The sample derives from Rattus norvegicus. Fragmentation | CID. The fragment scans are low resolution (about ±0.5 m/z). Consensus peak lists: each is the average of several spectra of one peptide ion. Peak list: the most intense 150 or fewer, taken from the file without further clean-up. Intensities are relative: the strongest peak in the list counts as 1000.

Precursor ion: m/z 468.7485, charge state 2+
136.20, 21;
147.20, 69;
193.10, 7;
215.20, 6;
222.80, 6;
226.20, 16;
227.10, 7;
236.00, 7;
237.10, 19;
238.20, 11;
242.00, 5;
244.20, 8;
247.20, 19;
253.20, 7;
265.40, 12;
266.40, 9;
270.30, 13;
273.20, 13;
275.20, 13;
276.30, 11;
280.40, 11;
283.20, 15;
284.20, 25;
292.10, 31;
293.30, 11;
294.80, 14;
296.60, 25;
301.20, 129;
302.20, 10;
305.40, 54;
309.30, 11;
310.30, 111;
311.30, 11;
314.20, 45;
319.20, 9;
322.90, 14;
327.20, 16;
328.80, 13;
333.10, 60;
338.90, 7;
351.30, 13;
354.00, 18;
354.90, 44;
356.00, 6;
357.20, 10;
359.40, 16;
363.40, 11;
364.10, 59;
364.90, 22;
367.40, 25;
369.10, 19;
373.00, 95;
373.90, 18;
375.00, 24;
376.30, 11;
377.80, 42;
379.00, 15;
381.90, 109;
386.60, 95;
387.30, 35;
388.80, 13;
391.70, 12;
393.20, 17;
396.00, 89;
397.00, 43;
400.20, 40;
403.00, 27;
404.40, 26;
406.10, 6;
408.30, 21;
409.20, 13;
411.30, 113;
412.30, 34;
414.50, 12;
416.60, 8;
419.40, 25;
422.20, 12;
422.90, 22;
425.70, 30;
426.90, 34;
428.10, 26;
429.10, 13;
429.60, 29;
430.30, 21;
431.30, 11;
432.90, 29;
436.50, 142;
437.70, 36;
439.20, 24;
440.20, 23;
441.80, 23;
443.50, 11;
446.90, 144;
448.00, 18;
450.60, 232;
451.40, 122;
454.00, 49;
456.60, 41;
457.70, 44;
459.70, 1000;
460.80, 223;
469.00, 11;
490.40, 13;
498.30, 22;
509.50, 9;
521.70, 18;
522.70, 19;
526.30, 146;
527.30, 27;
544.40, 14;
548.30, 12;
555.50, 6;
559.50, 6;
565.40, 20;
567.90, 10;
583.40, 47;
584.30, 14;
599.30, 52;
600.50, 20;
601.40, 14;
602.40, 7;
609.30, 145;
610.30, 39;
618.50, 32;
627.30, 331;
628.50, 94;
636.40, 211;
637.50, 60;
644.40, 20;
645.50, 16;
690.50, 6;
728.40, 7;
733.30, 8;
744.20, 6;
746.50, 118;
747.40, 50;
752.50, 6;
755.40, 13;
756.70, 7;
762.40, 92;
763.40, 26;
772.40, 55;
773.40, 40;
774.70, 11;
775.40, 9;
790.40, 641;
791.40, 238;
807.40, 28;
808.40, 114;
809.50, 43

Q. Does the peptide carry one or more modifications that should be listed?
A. No, none to report.

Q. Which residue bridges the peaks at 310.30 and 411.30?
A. The difference is 101.00, which corresponds to threonine (T), residue mass 101.05.

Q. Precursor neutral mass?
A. M = (m/z − 1.00728) × 2 = 935.482 Da.

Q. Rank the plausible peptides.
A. GSRPQTYK (confident)

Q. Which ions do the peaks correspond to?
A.
| m/z | ion |
|---|---|
| 459.70 | precursor-H2O^2 |
| 790.40 | b7 |
| 627.30 | b6 |
| 791.40 | b7+i |
| 636.40 | y5 |
| 526.30 | b5 |
| 609.30 | b6-H2O |
| 301.20 | b3 |
| 411.30 | y3 |
| 310.30 | y2 |
| 762.40 | a7 |
| 147.20 | y1 |
| 637.50 | y5+i |
| 772.40 | b7-H2O |
| 412.30 | y3+i |
| 527.30 | b5+i |
| 284.20 | b3-NH3 |
| 136.20 | imm Y |

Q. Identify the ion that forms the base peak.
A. Ion: precursor-H2O^2. m/z: 459.70. Corresponds to the whole peptide after loss of water.

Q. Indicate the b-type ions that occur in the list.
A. b3, b5, b6 and b7.